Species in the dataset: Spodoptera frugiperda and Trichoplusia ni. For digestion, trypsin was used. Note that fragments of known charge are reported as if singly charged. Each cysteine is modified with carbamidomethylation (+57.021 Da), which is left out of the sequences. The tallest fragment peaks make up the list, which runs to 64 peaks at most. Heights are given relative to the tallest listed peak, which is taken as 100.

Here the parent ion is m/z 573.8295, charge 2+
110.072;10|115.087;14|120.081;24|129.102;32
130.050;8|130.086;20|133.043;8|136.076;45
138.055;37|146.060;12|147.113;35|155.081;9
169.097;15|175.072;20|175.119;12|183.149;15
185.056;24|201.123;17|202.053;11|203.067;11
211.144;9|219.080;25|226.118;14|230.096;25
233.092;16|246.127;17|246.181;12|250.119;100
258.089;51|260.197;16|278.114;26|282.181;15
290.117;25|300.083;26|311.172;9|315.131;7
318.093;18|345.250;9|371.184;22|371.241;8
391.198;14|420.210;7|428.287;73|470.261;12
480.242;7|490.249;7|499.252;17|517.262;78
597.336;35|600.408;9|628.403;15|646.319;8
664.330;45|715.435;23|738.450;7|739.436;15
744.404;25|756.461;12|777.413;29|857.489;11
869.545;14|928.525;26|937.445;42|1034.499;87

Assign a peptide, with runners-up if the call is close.
1. NYIQSLPALK | very high, 99%

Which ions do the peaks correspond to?
147.113 y1 | 260.197 y2 | 428.287 y4 | 628.403 y6 | 756.461 y7 | 869.545 y8 | 278.114 b2 | 391.198 b3 | 129.102 y1-H2O | 130.086 y1-NH3 | 738.450 y7-H2O | 739.436 y7-NH3 | 250.119 a2 | 282.181 int. LPA | 136.076 immonium Y